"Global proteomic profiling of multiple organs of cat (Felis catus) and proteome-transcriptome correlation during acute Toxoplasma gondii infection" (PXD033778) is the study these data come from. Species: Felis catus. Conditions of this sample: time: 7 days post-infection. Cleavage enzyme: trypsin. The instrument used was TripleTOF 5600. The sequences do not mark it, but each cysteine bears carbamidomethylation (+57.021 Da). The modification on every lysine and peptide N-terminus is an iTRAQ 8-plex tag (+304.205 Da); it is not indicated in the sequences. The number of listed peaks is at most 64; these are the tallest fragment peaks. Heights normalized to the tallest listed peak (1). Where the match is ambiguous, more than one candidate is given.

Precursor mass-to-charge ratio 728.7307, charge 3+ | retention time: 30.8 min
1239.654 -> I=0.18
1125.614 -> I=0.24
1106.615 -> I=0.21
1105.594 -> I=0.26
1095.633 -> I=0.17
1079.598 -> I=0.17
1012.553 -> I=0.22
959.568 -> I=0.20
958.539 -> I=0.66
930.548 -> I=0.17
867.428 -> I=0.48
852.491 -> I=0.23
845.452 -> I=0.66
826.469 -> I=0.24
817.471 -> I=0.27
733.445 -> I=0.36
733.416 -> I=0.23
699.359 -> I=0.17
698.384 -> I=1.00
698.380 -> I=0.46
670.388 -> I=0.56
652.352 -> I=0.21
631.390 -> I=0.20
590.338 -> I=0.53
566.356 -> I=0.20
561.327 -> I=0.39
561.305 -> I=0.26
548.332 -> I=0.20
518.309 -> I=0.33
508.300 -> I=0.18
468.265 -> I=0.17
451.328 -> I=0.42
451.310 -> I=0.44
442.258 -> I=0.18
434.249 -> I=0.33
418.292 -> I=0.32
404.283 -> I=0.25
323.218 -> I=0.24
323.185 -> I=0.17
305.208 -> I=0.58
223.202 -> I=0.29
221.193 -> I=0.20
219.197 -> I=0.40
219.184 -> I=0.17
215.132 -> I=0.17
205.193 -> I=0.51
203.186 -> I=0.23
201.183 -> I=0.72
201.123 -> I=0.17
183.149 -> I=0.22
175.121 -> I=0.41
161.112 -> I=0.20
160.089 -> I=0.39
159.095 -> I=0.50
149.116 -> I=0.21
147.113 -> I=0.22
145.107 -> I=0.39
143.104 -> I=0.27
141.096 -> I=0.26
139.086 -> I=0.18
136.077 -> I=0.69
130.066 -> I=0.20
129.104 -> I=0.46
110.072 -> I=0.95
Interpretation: AQGHFLFIVGEDDK (confidence 0.99)
PTMs: only the fixed ones
Formula: C86[13C]14H154N24[15N]2O28
Precursor mass error: -6.1 ppm
Matched intensity: 31%
Interpreted peaks:
imm. H: 110.072
tag ion: 305.208
y1: 451.310
y2-H2O: 548.332
b3: 561.327
y2: 566.356
a4: 670.388
b4: 698.384
b5: 845.452
y5: 867.428
b6: 958.539
y7: 1079.598
b7: 1105.594